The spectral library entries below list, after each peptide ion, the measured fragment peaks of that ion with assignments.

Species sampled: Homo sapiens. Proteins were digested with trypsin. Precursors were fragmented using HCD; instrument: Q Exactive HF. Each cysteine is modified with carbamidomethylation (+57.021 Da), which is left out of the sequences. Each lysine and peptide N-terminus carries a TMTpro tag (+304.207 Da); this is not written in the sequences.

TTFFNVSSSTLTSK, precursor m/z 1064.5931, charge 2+
179.170	11	?
230.171	56	?
233.181	53	?
305.215	60	intact tag
362.237	10	?
388.288	16	?
390.304	23	?
406.263	62	b1+
418.299	79	?
451.321	99	y1+
475.321	11	?
489.299	10	b2-H2O+
507.310	43	b2+
519.347	100	?
522.358	22	?
538.353	77	y2+
605.396	24	?
626.385	27	a3+
636.370	15	b3-H2O+
639.401	80	y3+
654.379	60	b3+
676.433	19	?
701.488	13	?
729.485	35	?
740.431	12	?
752.485	33	y4+
773.454	18	a4+
801.449	54	b4+
812.522	13	?
830.533	29	?
846.539	18	?
853.533	25	y5+
910.536	10	?
915.492	90	b5+
940.565	30	y6+
965.600	13	?
975.591	20	?
986.568	14	a6+
993.597	27	?
1014.561	65	b6+
1027.599	31	y7+
1032.623	32	?
1055.592	15	prec-H2O++
1056.089	25	prec-NH3++
1071.651	72	?
1101.593	28	b7+
1114.630	73	y8+
1135.650	40	?
1170.615	12	b8-H2O+
1213.699	19	y9+
1327.744	24	y10+
1335.765	10	?
1358.692	12	b10-H2O+
1376.705	10	b10+
1474.812	19	y11+
1489.791	11	b11+
1545.898	14	?
1910.126	14	?
1950.039	11	?
1956.058	10	?
1967.050	25	?
1968.050	64	?
1973.071	31	?
1974.069	65	?
Conf.: 0.99

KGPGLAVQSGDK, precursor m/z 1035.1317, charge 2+
115.012	4	?
115.017	3	?
115.068	3	?
173.150	3	?
179.170	9	?
212.120	3	?
215.388	5	?
215.402	3	?
230.170	14	?
232.177	4	?
233.180	45	?
251.204	3	?
305.214	27	intact tag
388.288	18	?
451.320	67	y1+
566.351	9	y2+
566.872	4	b6++
623.368	18	y3+
709.522	17	a1+
710.401	29	y4+
736.518	5	?
737.518	83	b1+
794.539	27	b2+
821.433	11	y5-NH3+
838.460	19	y5+
883.027	6	?
937.523	14	y6+
948.613	6	b4+
1008.566	19	y7+
1026.127	7	prec-H2O++
1061.698	21	b5+
1071.669	4	?
1132.735	27	b6+
1171.606	5	?
1172.613	6	?
1178.648	3	?
1198.724	4	?
1199.726	4	?
1204.810	3	?
1231.804	24	b7+
1275.722	14	y10+
1314.731	3	y11-H2O+
1332.745	38	y11+
1359.866	17	b8+
1446.892	6	b9+
1457.804	5	?
1458.803	5	?
1603.911	3	?
1618.946	26	b11+
1636.953	4	?
1675.943	4	?
1746.985	4	?
1747.992	5	?
1765.052	6	?
1837.088	10	?
1838.067	9	?
1840.108	4	?
1890.114	4	?
1891.106	11	?
1908.120	64	?
1909.122	100	?
1914.147	13	?
1915.138	28	?
1937.118	4	?
Conf.: 0.99

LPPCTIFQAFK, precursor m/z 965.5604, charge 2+
179.170	3	?
215.059	2	?
230.171	2	?
233.181	13	?
251.204	4	?
304.231	5	?
305.215	29	intact tag
327.149	1	?
347.172	1	int FQA
355.144	4	int PPC
359.139	2	int PCT
388.289	3	?
389.302	2	?
390.304	41	a1+
412.166	1	?
417.296	3	?
418.299	100	b1+
428.197	2	?
438.181	3	?
451.321	23	y1+
456.192	7	int PPCT
471.362	2	?
472.222	2	int PCTI
497.254	2	?
515.352	5	b2+
525.250	4	?
541.281	4	?
551.265	4	?
569.276	8	int PPCTI
598.389	16	y2+
669.427	17	y3+
688.350	4	?
708.389	2	y9++
716.345	6	int PPCTIF
733.371	2	?
748.409	2	y10-NH3++
756.915	36	y10++
779.477	2	y4-H2O+
780.459	3	y4-NH3+
783.421	2	?
797.486	9	y4+
844.404	7	?
873.484	2	b5+
887.444	2	?
915.443	6	?
944.555	16	y5+
986.569	3	b6+
1057.640	4	y6+
1062.505	3	?
1158.691	3	y7+
1208.610	2	?
1261.689	2	b8+
1280.647	3	?
1318.719	3	y8+
1332.728	2	b9+
1334.656	2	?
1351.688	10	?
1352.686	15	?
1415.769	5	y9+
1494.804	2	y10-H2O+
1495.807	2	y10-NH3+
1512.823	32	y10+
1768.981	6	?
1769.982	10	?
Conf.: 0.99

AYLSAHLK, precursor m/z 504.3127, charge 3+
110.072	100	imm. H
136.076	10	imm. Y
138.066	2	?
166.062	1	?
181.108	3	int AH-CO
209.103	4	int AH
213.836	2	?
223.156	6	int HL-CO
230.170	6	?
233.181	5	?
251.150	5	int HL
290.183	2	?
296.136	2	int SAH
296.205	2	?
297.201	2	?
305.214	8	intact tag
330.212	2	?
348.257	2	a1+
351.235	8	y3++
361.214	3	?
376.252	16	b1+
388.288	3	?
392.245	3	?
403.268	1	?
410.285	1	?
418.298	3	?
450.317	2	?
451.320	48	y1+
460.269	3	?
474.268	3	b6++
511.321	3	a2+
522.357	9	?
539.315	25	b2+
546.348	2	?
547.346	2	?
550.330	1	?
561.362	1	?
564.404	35	y2+
578.326	6	?
624.406	2	a3+
652.400	14	b3+
659.416	3	?
663.417	2	?
675.398	1	?
675.898	3	?
678.407	2	?
678.910	3	?
691.410	7	?
701.463	7	y3+
711.438	2	a4+
721.421	13	b4-H2O+
739.432	22	b4+
772.501	2	y4+
782.473	4	a5+
792.461	11	b5-H2O+
810.469	23	b5+
854.475	4	?
859.533	4	y5+
919.535	1	a6+
947.527	2	b6+
1188.652	2	?
1190.647	2	?
1200.691	2	?
1202.684	4	?
Conf.: 0.99